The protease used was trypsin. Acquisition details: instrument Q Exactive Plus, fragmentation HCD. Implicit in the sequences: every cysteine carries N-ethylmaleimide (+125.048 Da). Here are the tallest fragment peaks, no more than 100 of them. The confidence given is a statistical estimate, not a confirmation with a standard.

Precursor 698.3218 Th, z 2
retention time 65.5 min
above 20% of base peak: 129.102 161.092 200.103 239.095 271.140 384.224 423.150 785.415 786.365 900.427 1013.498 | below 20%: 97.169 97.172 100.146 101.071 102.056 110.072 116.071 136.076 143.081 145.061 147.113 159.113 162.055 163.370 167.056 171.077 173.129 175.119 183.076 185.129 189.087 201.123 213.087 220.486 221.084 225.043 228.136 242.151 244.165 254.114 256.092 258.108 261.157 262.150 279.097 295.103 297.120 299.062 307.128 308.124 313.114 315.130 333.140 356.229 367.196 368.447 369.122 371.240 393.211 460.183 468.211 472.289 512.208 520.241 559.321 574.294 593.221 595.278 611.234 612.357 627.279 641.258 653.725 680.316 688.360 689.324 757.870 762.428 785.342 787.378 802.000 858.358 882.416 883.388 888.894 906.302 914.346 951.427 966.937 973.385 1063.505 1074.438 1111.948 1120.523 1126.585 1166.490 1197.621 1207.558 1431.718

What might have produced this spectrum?
STSGYDPESTPVR
Match confidence: almost certain

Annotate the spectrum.
immonium E = 102.06; immonium Y = 136.08; a2 = 161.09; b2-18 = 171.08; y1 = 175.12; b2 = 189.09; b3-18 = 258.11; internal SGY = 308.12; b4-18 = 315.13; b4 = 333.14; y3 = 371.24; y7^2 = 393.21; internal SGYD = 423.15; y4 = 472.29; y5 = 559.32; b6-18 = 593.22; y11-18^2 = 595.28; b6 = 611.23; y6 = 688.36; y7 = 785.42; y9 = 1063.51; y10 = 1120.52; y11 = 1207.56
Probably co-isolated: AQALINPDNANQK, 2+, precursor 698.86. Ions: y1 = 147.11; b2 = 200.10; b3 = 271.14; b4 = 384.22; y5 = 574.29; y6 = 689.32; y9 = 1013.50; y10 = 1126.59; y11 = 1197.62